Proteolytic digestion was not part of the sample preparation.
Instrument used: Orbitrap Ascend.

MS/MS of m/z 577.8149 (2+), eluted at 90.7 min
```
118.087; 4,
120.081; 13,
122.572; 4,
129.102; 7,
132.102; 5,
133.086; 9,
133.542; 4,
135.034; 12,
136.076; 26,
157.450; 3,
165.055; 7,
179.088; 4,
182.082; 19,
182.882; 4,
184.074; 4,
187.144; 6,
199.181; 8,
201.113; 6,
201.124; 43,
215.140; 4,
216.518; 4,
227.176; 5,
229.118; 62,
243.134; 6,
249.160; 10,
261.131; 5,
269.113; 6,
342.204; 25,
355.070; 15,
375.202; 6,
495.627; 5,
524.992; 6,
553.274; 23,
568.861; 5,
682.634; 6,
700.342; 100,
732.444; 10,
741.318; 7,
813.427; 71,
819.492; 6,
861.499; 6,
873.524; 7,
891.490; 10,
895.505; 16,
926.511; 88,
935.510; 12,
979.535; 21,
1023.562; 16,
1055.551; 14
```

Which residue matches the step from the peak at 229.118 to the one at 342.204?
Observed 113.086, residue mass 113.084, matched to leucine or isoleucine (L/I).

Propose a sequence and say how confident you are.
  VELLFNTRY | very high, 99%

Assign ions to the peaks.
imm(F) (120.081), imm(Y) (136.076), y1 (182.082), internal LL-28 (199.181), a2 (201.124), internal EL-28 (215.140), internal LL (227.176), b2 (229.118), internal EL (243.134), b3 (342.204), internal LFN (375.202), y4 (553.274), y5 (700.342), y6 (813.427), y7 (926.511), y8 (1055.551)